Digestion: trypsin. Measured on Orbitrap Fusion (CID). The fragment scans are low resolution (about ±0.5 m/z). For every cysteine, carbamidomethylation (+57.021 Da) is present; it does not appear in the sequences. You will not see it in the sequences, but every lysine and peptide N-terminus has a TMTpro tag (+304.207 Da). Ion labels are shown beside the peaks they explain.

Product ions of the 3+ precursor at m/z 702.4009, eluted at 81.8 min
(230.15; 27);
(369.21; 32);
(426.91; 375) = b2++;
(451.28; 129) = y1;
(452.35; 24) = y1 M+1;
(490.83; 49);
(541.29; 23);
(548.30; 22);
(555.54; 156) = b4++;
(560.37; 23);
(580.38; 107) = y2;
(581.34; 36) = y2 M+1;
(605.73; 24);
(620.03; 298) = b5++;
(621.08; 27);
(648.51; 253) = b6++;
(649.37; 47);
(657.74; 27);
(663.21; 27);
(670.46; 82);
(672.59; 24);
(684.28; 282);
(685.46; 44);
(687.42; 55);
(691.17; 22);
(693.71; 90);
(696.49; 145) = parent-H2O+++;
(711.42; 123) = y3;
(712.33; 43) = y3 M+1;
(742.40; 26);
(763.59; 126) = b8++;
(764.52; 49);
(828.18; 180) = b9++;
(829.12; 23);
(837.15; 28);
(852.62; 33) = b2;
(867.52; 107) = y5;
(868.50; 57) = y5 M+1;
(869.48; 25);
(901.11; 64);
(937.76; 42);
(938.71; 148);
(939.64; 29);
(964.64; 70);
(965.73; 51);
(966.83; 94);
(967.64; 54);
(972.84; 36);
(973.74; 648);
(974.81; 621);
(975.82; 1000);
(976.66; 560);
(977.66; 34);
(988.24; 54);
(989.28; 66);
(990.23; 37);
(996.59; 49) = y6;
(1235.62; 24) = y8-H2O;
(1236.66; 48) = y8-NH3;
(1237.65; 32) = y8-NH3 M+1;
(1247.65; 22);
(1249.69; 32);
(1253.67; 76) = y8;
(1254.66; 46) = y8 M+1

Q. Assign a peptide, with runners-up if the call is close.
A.
1) KDQEEGVMEK (prob. 0.99)

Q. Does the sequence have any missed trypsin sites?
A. 1, C-terminal to K1.